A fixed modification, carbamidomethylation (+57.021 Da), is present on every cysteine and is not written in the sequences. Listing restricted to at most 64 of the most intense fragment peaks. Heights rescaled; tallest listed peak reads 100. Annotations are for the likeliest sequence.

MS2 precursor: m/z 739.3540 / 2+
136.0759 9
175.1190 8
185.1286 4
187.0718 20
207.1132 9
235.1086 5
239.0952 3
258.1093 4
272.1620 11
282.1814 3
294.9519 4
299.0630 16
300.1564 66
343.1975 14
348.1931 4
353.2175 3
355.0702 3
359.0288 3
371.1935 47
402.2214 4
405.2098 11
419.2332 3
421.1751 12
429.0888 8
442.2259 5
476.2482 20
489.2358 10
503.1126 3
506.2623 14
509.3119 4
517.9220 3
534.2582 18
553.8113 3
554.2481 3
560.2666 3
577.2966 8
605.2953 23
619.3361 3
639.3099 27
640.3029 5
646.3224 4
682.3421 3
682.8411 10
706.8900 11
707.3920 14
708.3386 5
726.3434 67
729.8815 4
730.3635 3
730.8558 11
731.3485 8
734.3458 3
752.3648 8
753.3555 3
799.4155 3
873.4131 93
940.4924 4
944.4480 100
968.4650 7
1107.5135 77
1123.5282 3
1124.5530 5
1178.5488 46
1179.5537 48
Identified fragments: [(175.1190, "y1 +R"), (405.2098, "y3 +TE"), (476.2482, "y4 +A"), (639.3099, "y5 +Y"), (726.3434, "y6 +S"), (873.4131, "y7 +F"), (944.4480, "y8 +A"), (1107.5135, "y9 +Y"), (1178.5488, "y10 +A"), (646.3224, "y11++ +I"), (187.0718, "b2 +GE"), (300.1564, "b3 +I"), (371.1935, "b4 +A"), (534.2582, "b5 +Y"), (605.2953, "b6 +A"), (752.3648, "b7 +F"), (708.3386, "y6-H2O"), (734.3458, "b7-H2O"), (272.1620, "a3"), (343.1975, "a4"), (506.2623, "a5"), (577.2966, "a6"), (185.1286, "int(IA)"), (207.1132, "int(AY-CO)"), (235.1086, "int(AY)"), (348.1931, "int(IAY)"), (419.2332, "int(IAYA)"), (136.0759, "imm Y"), (1179.5537, "y10 M+1")]
Top candidate: GEIAYAFSYATER
Probability correct: 0.99
PTMs: none | Formula: C67H96N16O22 | Error: +3.3 ppm | Intensity explained: 80% | Protein: Protocadherin beta-7 (PCDHB7, Q9Y5E2) | Species: Homo sapiens | Order not shown by the fragments: G1-E2, T11-E12

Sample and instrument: Source organism: Homo sapiens. Fragmentation by HCD.